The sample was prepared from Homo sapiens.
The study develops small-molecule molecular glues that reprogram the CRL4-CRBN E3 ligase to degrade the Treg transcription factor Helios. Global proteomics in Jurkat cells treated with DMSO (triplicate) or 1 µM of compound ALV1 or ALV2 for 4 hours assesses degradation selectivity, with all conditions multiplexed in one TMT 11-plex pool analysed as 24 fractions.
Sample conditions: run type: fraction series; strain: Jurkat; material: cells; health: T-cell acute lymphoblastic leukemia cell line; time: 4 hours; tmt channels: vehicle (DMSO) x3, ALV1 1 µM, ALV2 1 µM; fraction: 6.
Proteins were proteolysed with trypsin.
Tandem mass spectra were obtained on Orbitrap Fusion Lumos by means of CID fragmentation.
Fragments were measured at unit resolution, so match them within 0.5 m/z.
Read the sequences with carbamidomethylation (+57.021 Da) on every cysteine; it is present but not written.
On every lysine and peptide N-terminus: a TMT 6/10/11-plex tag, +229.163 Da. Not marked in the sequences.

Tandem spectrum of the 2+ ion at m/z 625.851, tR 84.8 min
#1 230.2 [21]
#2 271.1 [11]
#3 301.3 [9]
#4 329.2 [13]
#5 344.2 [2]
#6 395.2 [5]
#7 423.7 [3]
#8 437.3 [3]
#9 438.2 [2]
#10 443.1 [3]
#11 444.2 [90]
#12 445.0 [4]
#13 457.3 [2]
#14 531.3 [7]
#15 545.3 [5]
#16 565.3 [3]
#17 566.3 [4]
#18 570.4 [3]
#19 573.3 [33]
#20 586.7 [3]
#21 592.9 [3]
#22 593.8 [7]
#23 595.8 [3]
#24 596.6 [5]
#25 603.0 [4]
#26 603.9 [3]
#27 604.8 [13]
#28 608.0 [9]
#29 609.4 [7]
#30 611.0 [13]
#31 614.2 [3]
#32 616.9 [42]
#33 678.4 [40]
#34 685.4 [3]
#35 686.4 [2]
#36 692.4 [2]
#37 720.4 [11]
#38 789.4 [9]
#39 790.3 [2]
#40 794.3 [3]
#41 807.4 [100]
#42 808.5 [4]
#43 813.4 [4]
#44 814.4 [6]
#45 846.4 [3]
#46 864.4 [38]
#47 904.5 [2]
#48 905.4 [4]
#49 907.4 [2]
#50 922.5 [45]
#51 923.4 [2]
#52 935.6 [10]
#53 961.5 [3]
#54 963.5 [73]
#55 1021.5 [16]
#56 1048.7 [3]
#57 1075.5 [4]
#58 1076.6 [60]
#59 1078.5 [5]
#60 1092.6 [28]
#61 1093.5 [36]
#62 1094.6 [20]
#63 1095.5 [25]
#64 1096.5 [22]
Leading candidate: VDEFSGVLR
Reliability: confident, 99%
Next best: none
Modifications: only the fixed ones
Chemical formula: C53[13C]4H92N13[15N]O17
Calculated monoisotopic mass: 1249.6869 Da
Backbone bonds with an ion: 7 of 8
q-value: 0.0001
From protein: Sacsin (SACS, Q9NZJ4)
Protein positions: 2085-2093
Taxon: Homo sapiens
Explained peaks: y2-NH3 271.1 | a1 301.3 | b1 329.2 | y4 or b2 444.2 | y5 531.3 | a3 545.3 | b3 573.3 | prec-H2O 2+ 616.9 | y6 678.4 | a4 692.4 | b4 720.4 | b5-H2O or y7-H2O 789.4 | y7 807.4 | y7 isotope 808.5 | b6-H2O 846.4 | b6 864.4 | y8-H2O 904.5 | y8-NH3 905.4 | y8 922.5 | y8 isotope 923.4 | a7 935.6 | b7 963.5 | b8 1076.6